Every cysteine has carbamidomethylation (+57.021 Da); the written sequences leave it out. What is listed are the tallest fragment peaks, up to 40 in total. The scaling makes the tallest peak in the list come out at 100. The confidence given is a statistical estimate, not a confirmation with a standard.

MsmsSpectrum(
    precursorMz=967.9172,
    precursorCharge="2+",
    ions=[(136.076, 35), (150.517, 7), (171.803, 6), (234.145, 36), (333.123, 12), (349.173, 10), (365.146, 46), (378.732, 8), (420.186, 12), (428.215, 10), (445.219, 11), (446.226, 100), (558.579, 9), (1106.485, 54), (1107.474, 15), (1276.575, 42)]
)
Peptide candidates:
1) YSNMYGIGDCINTPN[+0.9840]SK, probability 90%
Elemental formula: C81H123N21O30S2
Monoisotopic mass: 1933.8186 Da
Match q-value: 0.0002
Protein: Sulfide:quinone oxidoreductase, mitochondrial (LOC113494746, A0A7E5VLC4)
Taxon: Trichoplusia ni
Stretches of unproven order: Y1-N3, M4-Y5, G6-I7, G8-T13, S16-K17
Fragment ions: y4 (446.226), y10 (1106.485), b3 (365.146), y12 (1276.575), y2 (234.145), immonium Y (136.076), internal SNM (333.123), y3 (349.173), y4-H2O (428.215)

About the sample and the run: Species listed for the study: Spodoptera frugiperda and Trichoplusia ni. Experimental condition: strain: High Five; material: cells; extract: tryptic peptides, high pH reversed-phase prefractionated; method: MaxQuant Andromeda peak list, HCD FTMS. Proteins were subjected to digestion with trypsin. Where isotope peaks gave a fragment's charge, it was converted to its singly charged m/z.